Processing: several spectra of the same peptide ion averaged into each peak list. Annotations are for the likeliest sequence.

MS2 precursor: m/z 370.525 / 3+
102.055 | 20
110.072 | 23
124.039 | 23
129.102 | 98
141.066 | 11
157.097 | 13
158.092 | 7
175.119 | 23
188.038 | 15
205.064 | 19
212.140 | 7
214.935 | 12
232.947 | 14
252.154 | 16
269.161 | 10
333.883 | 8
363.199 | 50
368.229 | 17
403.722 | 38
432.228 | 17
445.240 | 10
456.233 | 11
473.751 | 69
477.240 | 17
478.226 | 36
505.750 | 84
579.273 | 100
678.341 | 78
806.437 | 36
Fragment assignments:
175.119,y1 +R
363.199,y3 +ST
478.226,y4 +D
579.273,y5 +T
678.341,y6 +V
806.437,y7 +K
403.722,y7(2+)
477.240,y8(2+) +M[Oxidation]
505.750,y9(2+) +G
157.097,b2 +VG
432.228,b4 +M[Oxidation]K
158.092,y1-17
445.240,y8-64(2+)
473.751,y9-64(2+)
368.229,b4-64
129.102,a2
205.064,int. GM[Oxidation]
Peptide matches: {"VGM[Oxidation]KVTDSTR": "almost certain, 99%"}
Modified residues: oxidation on M3 | Elemental formula: C44H80N14O17S | Calculated mass: 1108.5547 Da | Species: Escherichia coli

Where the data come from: Sample species: Escherichia coli. Fragmentation = HCD.